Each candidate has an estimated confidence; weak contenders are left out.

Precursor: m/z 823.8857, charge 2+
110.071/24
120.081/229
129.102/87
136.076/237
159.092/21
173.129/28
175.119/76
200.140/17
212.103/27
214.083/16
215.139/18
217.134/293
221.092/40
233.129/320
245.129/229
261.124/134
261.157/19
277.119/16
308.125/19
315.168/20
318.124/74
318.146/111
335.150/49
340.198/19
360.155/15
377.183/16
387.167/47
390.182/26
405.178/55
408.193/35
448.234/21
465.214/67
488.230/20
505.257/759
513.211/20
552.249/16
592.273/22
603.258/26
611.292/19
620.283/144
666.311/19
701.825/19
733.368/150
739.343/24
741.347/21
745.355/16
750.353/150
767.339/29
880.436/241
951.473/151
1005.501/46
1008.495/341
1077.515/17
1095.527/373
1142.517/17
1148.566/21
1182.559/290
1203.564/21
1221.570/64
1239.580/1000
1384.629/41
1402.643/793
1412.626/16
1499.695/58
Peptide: FPYGSSGAFLDGIC(+57.02)R
Certainty: 0.99
Modifications: carbamidomethylation on C14
Precursor mass error: +0.6 ppm
Intensity explained: 92%
Backbone bonds with an ion: 14 of 14
Neutral mass: 1645.757 Da
Stretches of unproven order: none
Annotation: 175.119 (y1), 335.150 (y2), 448.234 (y3), 505.257 (y4), 620.283 (y5), 733.368 (y6), 880.436 (y7), 951.473 (y8), 1008.495 (y9), 1095.527 (y10), 1182.559 (y11), 1239.580 (y12), 1402.643 (y13), 701.825 (y13^2+), 1499.695 (y14), 750.353 (y14^2+), 245.129 (b2), 408.193 (b3), 465.214 (b4), 552.249 (b5), 767.339 (b8), 1142.517 (b11), 318.124 (y2-NH3), 488.230 (y4-NH3), 603.258 (y5-NH3), 1077.515 (y10-H2O), 1221.570 (y12-H2O), 611.292 (y12-H2O^2+), 1384.629 (y13-H2O), 741.347 (y14-H2O^2+), 390.182 (b3-H2O), 217.134 (a2), 739.343 (a8), 221.092 (internal YG), 233.129 (internal PY-CO), 261.124 (internal PY), 261.157 (internal FL), 308.125 (internal YGS), 318.146 (internal PYG), 405.178 (internal PYGS), 120.081 (F immonium), 136.076 (Y immonium)

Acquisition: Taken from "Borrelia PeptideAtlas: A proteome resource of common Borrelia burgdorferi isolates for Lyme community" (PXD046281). The sample was sourced from Borreliella burgdorferi. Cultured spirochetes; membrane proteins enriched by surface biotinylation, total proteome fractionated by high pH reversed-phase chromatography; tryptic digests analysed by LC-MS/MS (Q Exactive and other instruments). Conditions of this sample: run type: fraction series; strain: B31-5A4; extract: total proteome, high pH reversed-phase fractionation; fraction: fraction 7.